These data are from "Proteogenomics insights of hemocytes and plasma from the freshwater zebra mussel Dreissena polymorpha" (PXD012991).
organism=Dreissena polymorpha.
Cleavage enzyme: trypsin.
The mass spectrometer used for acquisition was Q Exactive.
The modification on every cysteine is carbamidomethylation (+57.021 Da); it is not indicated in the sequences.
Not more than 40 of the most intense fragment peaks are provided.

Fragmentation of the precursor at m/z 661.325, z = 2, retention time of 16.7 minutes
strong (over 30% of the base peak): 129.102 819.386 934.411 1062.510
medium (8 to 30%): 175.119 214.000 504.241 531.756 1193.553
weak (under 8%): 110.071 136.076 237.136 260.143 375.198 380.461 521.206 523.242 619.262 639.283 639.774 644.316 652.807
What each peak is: y1 +R at 175.119, y3 +AE at 375.198, y4 +E at 504.241, y5 +D at 619.262, y7 +SL at 819.386, y8 +D at 934.411, y9 +K at 1062.510, y9(2+) at 531.756, y10 +M at 1193.553, b2 +KM at 260.143, y9-NH3(2+) at 523.242, p-NH3(2+) at 652.807
Match: KMKDSLDEAER
Probability correct: 0.99
Calculated mass: 1320.6344 Da
Share of listed intensity explained: 59%
Protein match: Calreticulin (DPMN_030533, A0A9D4RI67)
Location: 357-367
Taxon: Dreissena polymorpha
Order not shown by the fragments: S5-L6, A9-E10